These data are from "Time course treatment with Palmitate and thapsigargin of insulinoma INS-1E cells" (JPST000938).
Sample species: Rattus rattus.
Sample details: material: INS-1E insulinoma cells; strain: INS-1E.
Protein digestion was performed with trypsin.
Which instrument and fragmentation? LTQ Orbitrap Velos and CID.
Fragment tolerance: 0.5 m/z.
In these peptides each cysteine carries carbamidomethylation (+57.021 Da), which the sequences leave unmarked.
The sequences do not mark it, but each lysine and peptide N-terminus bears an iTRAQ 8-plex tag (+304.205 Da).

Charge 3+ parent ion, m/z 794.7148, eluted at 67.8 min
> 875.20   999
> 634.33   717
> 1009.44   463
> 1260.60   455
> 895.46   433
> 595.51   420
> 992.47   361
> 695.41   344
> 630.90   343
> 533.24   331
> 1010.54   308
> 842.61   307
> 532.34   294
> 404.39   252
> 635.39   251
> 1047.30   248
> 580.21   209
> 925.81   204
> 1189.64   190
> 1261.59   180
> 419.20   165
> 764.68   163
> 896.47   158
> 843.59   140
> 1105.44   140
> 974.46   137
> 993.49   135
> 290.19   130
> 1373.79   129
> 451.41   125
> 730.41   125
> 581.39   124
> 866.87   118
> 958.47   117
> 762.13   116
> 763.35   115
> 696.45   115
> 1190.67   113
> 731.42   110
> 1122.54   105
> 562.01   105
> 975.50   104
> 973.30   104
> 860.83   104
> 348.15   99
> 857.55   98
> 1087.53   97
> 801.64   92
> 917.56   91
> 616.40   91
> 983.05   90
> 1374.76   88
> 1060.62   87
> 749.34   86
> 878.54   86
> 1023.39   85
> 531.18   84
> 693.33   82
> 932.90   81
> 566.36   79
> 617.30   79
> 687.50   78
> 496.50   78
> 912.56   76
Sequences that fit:
1. VQYFW(diox)EALNNFTNEDR (probable)
Mods: dioxidation on W5; Formula: C100[13C]7H152N27[15N]O34; Theoretical neutral mass: 2381.1231 Da; Mass error: -0.2 ppm; Intensity explained: 69%; Bonds covered: 14 of 15
Peak labels: 290.19 [y2] | 404.39 [b1] | 419.20 [y3] | 496.50 [y8-H2O(2+)] | 532.34 [b2] | 533.24 [y4] | 562.01 [y9(2+)] | 595.51 [b6(2+)] | 630.90 [b7(2+)] | 634.33 [y5] | 635.39 [y5 isotope] | 687.50 [b8(2+)] | 695.41 [b3] | 696.45 [b3 isotope] | 801.64 [b10(2+)] | 842.61 [b4] | 843.59 [b4 isotope] | 875.20 [b11(2+)] | 895.46 [y7] | 896.47 [y7 isotope] | 925.81 [b12(2+) or y14(2+)] | 1009.44 [y8] | 1010.54 [y8 isotope] | 1047.30 [b14(2+)] | 1060.62 [b5] | 1122.54 [y9] | 1189.64 [b6] | 1190.67 [b6 isotope] | 1260.60 [b7] | 1261.59 [b7 isotope] | 1373.79 [b8] | 1374.76 [b8 isotope]